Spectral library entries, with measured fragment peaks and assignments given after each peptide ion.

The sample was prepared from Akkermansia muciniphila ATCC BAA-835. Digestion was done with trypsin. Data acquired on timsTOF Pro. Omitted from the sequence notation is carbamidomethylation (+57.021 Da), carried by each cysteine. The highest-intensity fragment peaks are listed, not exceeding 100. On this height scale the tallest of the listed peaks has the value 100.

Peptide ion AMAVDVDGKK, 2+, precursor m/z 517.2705
1) 219.116|8
2) 221.102|5
3) 274.118|17 "b3+"
4) 286.139|6 "internal AVD"
5) 301.143|5
6) 314.218|4 "y3-H2O+"
7) 332.225|9 "y3+"
8) 332.234|3
9) 345.193|5
10) 353.180|4
11) 357.211|4
12) 373.151|4
13) 373.163|4
14) 375.174|4
15) 375.195|4
16) 385.202|6
17) 412.222|2
18) 416.695|9
19) 416.735|9
20) 417.177|5 "internal MAVD"
21) 422.214|4
22) 430.202|5
23) 434.696|3
24) 439.183|3
25) 439.721|3
26) 441.798|10
27) 442.272|1
28) 446.735|5
29) 447.253|5 "y4+"
30) 448.264|4
31) 449.213|3
32) 452.208|3
33) 457.685|2
34) 457.729|6
35) 467.231|5
36) 468.744|4
37) 480.538|3
38) 481.752|5 "y9++"
39) 485.268|8
40) 488.218|3 "b5+"
41) 493.272|3
42) 494.182|7
43) 497.233|5
44) 501.237|3
45) 504.768|8
46) 508.246|4
47) 509.267|6
48) 511.268|4
49) 513.259|4
50) 514.299|3
51) 524.154|4
52) 525.031|2
53) 529.241|3
54) 536.292|5
55) 546.321|15 "y5+"
56) 547.154|3
57) 548.283|3
58) 548.334|8
59) 551.239|4
60) 556.754|5
61) 582.236|3
62) 583.301|3
63) 585.316|5
64) 587.370|6
65) 596.310|3
66) 602.301|2
67) 609.256|4
68) 614.311|2
69) 624.327|9
70) 631.307|1
71) 641.308|2
72) 643.268|2
73) 648.330|3
74) 656.314|2
75) 661.349|73 "y6+"
76) 677.286|3
77) 684.212|3
78) 685.337|7
79) 690.334|1
80) 691.373|4
81) 704.345|4
82) 705.382|4
83) 707.334|4
84) 722.383|4
85) 738.382|3
86) 748.319|4
87) 750.324|3
88) 751.360|4
89) 760.402|9
90) 760.421|49 "y7+"
91) 763.355|4
92) 774.299|3
93) 831.455|100 "y8+"
94) 831.804|2
95) 834.132|2
96) 868.407|3
97) 876.491|1
98) 906.451|4
99) 935.405|5
100) 967.483|1
Confidence in the match: 99%

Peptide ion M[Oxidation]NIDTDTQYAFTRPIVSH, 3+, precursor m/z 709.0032
1) 217.060|3
2) 217.067|2
3) 243.113|5 "y2+"
4) 247.053|1
5) 262.085|7 "b2+"
6) 266.150|1
7) 267.152|2
8) 311.171|2 "b3-CH4SO+"
9) 314.100|2
10) 330.141|2
11) 341.140|2
12) 353.153|2
13) 359.141|2
14) 375.165|10 "b3+"
15) 433.157|2 "internal DTDT"
16) 435.224|1
17) 473.169|2 "b4-NH3+"
18) 490.194|6 "b4+"
19) 492.306|1
20) 509.713|1
21) 514.790|2
22) 544.175|1
23) 544.733|2
24) 552.311|2 "y5+"
25) 555.881|1
26) 559.246|2
27) 574.706|1
28) 578.737|1
29) 588.217|2
30) 593.262|1
31) 596.306|1
32) 596.328|2
33) 596.816|1
34) 601.219|1
35) 605.921|2
36) 609.252|1
37) 609.677|1
38) 614.735|1
39) 618.679|1
40) 622.312|1
41) 624.256|2
42) 631.637|2
43) 631.939|2
44) 639.330|2
45) 642.285|1
46) 649.301|1
47) 655.171|1
48) 657.765|1
49) 662.289|1
50) 666.644|2
51) 670.956|2
52) 672.326|1
53) 674.621|1
54) 675.994|1
55) 683.662|2
56) 687.809|2
57) 689.236|3 "b6-NH3+"
58) 697.322|1
59) 702.357|1
60) 703.231|1
61) 703.955|1
62) 704.996|1
63) 716.294|1
64) 746.321|1
65) 755.865|2
66) 761.878|1
67) 767.887|4 "y13++"
68) 787.460|1
69) 795.318|3
70) 807.321|1 "b7+"
71) 809.463|1 "y7+"
72) 809.903|2 "y14-NH3++"
73) 812.796|1
74) 814.854|2
75) 819.902|1
76) 852.920|2
77) 866.916|3 "y15-H2O++"
78) 876.374|2
79) 932.438|2
80) 937.460|2
81) 937.942|1
82) 956.524|4 "y8+"
83) 995.467|3
84) 995.685|1
85) 1103.008|1
86) 1190.635|2 "y10+"
87) 1399.594|2 "b12-H2O+"
88) 1414.557|4
89) 1420.145|5
90) 1420.727|4
91) 1635.809|14 "y14+"
92) 1750.838|54 "y15+"
93) 1846.887|4 "y16-NH3+"
94) 1863.925|23 "y16+"
95) 1960.943|6 "y17-NH3+"
96) 1977.951|4 "y17+"
97) 2042.982|11
98) 2060.989|23
99) 2107.981|39
100) 2124.996|100 "precursor+"
Confidence in the match: 99%